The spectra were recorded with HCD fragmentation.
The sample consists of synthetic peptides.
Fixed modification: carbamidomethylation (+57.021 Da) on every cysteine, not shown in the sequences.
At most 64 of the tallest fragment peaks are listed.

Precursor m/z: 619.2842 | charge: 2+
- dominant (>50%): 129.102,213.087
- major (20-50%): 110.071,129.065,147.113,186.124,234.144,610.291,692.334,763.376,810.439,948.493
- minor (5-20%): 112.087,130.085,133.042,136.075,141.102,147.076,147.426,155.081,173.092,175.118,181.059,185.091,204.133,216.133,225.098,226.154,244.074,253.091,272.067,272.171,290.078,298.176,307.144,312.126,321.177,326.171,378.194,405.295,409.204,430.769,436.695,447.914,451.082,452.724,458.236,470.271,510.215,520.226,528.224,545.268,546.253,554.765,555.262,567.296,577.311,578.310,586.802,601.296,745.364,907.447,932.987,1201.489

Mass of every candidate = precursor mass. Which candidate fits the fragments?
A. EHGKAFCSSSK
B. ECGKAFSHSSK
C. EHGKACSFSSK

Answer: B
Looking at matched b and y ions, we get 4 for A, 10 for B and 4 for C.

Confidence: near certain
Fragment assignments: 110.071 (imm(H)), 129.102 (y1-H2O+), 130.085 (y1-NH3+), 133.042 (imm(C(cam))), 147.113 (y1+), 216.133 (y2-H2O+), 234.144 (y2+), 272.067 (b2-H2O+), 290.078 (b2+), 321.177 (y3+), 458.236 (y4+), 528.224 (b5-H2O+), 545.268 (y5+), 546.253 (y10-NH3++), 554.765 (y10++), 692.334 (y6+), 745.364 (y7-H2O+), 763.376 (y7+), 948.493 (y9+)